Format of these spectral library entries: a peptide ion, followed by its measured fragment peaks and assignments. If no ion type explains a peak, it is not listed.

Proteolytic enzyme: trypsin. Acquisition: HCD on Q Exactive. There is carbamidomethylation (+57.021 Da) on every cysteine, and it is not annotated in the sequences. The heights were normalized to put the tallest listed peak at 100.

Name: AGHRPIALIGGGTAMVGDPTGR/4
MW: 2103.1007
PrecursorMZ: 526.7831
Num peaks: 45
158.092 2 y1-NH3
159.076 1 int(GT)
171.112 3 int(IG)
173.092 2 int(TA)
175.118 5 y1
199.107 2 int(PT)
203.121 4 int(MV-CO)
215.113 2 y2-NH3
215.624 7 y4++
231.115 2 int(MV)
232.140 3 y2
272.123 3 int(VGD)
316.161 2 y3-NH3
316.685 1 b6++
333.187 3 y3
352.203 9 b7++
408.744 22 b8++
412.229 4 y4-H2O
413.212 5 y4-NH3
422.224 4 b4
430.240 100 y4
465.287 15 b9++
493.797 13 b10++
522.309 10 b11++
545.267 7 y5
550.819 17 b12++
592.337 42 b13-H2O++
601.343 11 b13++
602.288 48 y6
627.856 14 b14-H2O++
632.361 4 b6
636.861 7 b14++
701.356 17 y7
703.400 7 b7
788.486 3 a8
816.482 21 b8
832.395 6 y8
901.570 3 a9
929.566 14 b9
986.591 3 b10
987.587 3 b10 isotope
1043.611 2 b11
1100.630 3 b12
1183.666 2 b13-H2O
1272.710 1 b14
Estimated confidence: 99%

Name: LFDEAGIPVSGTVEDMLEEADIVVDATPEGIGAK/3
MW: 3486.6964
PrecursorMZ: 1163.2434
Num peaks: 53
242.149 4 int(AGI)
243.133 5 int(LE)
245.076 9 int(DE)
258.108 4 int(EAG)
259.092 5 int(EE)
275.171 35 y3
284.123 13 int(PEG)
284.160 5 int(PVS)
298.102 4 int(DEA-H2O)
300.154 5 int(ADI)
314.170 4 int(VVD)
316.113 13 int(DEA)
328.186 4 int(DIV)
371.191 8 int(EAGI)
373.134 10 int(DEAG)
376.185 12 b3
388.254 7 y4
392.143 5 int(FDE)
397.208 10 int(PEGI)
399.224 4 int(ADIV)
442.229 5 int(PVSGT)
445.157 4 int(EEAD)
445.276 28 y5
454.230 4 int(PEGIG)
463.182 6 int(FDEA)
475.182 5 int(VEDM)
489.199 4 int(EDML)
505.228 6 b4
525.266 8 int(PEGIGA)
541.296 6 int(PVSGTV)
576.265 4 b5
605.292 9 a6
615.278 10 b6-H2O
633.287 33 b6
653.361 5 y7-H2O
671.372 100 y7
718.374 23 a7
728.354 7 b7-H2O
746.371 46 b7
772.419 33 y8
825.439 4 y9-H2O
843.456 29 y9
940.473 4 y10-H2O
942.486 6 b9
958.483 50 y10
1039.538 4 y11-H2O
1057.551 66 y11
1138.609 5 y12-H2O
1156.621 48 y12
1269.702 9 y13
1384.730 11 y14
1455.767 7 y15
1584.804 5 y16
Estimated confidence: 99%